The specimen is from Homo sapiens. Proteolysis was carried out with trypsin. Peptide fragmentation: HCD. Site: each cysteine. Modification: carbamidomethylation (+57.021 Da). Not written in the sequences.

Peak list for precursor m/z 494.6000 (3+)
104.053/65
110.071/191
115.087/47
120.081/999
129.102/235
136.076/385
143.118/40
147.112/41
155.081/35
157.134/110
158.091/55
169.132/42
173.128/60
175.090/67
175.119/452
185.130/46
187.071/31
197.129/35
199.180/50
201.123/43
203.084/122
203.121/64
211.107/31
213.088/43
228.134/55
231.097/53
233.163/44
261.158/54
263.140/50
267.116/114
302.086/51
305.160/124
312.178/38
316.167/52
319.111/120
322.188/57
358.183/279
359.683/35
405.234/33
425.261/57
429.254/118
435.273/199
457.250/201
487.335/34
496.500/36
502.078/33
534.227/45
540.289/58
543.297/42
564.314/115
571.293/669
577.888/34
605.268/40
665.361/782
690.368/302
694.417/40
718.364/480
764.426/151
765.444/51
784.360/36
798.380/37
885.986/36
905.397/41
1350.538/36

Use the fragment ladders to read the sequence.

The precursor at m/z 494.6000, charge 3+, has a neutral mass of 1480.778 Da.

y-ion ladder, read starting at the C-terminus, from H2O plus a proton (19.018):
y1 175.119: +156.101 = R
y2 322.188: +147.069 = F
y3 435.273: +113.085 = L/I
y4 564.314: +129.041 = E
y5 665.361: +101.047 = T
y6 764.426: +99.065 = V
Going from the last y ion to the whole peptide (MH+): 717.36 = residues not identified by this step

b ions in order from the N-terminus, measured from a proton (1.007):
b? 358.183: +357.176 = residues not identified by this step
b? 457.250: +99.067 = V
b? 571.293: +114.043 = N
b? 718.364: +147.071 = F

The steps fix [357.176 Da]VNFVTELFR, where a mass stands for residues that they leave open. L = Leu or Ile.

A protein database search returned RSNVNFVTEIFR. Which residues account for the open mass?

- RSN: calculated 357.176, observed 357.176
The peptide's calculated mass is 1480.779 Da.

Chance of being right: 0.99
Fragment annotation: 120.081 F immonium, 158.091 y1-NH3, 173.128 int VT-CO, 175.119 y1, 201.123 int VT, 213.088 int TE-H2O, 231.097 int TE, 233.163 int IF-CO, 261.158 int IF, 305.160 y2-NH3, 322.188 y2, 358.183 b3, 359.683 b6 2+, 429.254 a4, 435.273 y3, 457.250 b4, 543.297 a5, 564.314 y4, 571.293 b5, 665.361 y5, 690.368 a6, 718.364 b6, 764.426 y6